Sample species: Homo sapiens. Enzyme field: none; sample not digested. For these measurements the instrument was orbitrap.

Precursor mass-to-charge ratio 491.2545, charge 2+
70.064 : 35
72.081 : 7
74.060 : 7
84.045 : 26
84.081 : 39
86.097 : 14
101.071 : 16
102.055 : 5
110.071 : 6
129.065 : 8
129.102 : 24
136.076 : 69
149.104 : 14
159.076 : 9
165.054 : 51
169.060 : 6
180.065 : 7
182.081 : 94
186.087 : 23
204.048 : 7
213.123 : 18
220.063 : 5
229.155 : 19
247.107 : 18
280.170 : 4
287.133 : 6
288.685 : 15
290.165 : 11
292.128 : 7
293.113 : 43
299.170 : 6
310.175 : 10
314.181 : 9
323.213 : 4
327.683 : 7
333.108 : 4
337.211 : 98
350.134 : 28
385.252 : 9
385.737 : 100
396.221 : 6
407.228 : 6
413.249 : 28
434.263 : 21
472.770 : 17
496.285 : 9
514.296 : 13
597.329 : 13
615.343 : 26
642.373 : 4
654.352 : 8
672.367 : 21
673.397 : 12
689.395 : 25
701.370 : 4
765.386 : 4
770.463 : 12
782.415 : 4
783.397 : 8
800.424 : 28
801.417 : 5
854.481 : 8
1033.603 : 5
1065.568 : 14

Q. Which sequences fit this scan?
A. KGQVTTGQY (99%)

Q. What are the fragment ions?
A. [(72.081, "imm V"), (74.060, "imm T"), (84.045, "imm Q-17"), (84.081, "imm K-17"), (101.071, "imm Q"), (136.076, "imm Y"), (182.081, "y1"), (287.133, "int TGQ"), (292.128, "y2-18"), (293.113, "y2-17"), (299.170, "b6-18(2+)"), (314.181, "b3"), (327.683, "b7-18(2+)"), (350.134, "y3-17"), (385.252, "a4"), (396.221, "b4-17"), (413.249, "b4"), (496.285, "b5-18"), (514.296, "b5"), (597.329, "b6-18"), (615.343, "b6"), (654.352, "b7-18"), (672.367, "b7"), (782.415, "b8-18"), (783.397, "b8-17"), (800.424, "b8")]
Likely interfering peptide: KPRPPPPPP, 2+, precursor 491.79. Ions: y2 213.123, y3 310.175, y4 407.228, b7 770.463, y8 854.481